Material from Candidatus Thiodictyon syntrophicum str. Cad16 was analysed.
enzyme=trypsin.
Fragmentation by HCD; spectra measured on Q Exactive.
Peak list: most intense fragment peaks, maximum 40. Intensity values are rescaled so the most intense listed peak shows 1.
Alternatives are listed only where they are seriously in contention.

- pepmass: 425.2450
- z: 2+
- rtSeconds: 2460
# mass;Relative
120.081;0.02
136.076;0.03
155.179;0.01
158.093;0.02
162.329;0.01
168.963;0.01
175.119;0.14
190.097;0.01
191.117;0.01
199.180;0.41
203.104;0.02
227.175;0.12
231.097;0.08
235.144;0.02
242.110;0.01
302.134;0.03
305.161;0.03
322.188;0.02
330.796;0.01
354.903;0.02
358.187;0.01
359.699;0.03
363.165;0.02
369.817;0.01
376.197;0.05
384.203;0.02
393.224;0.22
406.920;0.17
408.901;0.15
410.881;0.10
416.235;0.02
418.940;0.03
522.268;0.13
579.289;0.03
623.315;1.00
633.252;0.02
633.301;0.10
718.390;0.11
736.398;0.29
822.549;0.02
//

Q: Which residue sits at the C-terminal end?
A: R, arginine.

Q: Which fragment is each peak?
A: 175.119 is y1 +R | 322.188 is y2 +F | 393.224 is y3 +A | 522.268 is y4 +E | 623.315 is y5 +T | 736.398 is y6 +L | 227.175 is b2 +IL | 158.093 is y1-NH3 | 305.161 is y2-NH3 | 376.197 is y3-NH3 | 718.390 is y6-H2O | 359.699 is y6-H2O²⁺ | 199.180 is a2 | 416.235 is precursor-H2O²⁺ | 203.104 is internal-TE-CO | 231.097 is internal-TE | 302.134 is internal-TEA | 120.081 is immonium F

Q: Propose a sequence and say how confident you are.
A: ILTEAFR
Posterior probability: 0.99

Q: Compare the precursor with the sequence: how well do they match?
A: Using the theoretical m/z of 425.2451, one obtains an error of -0.2 ppm.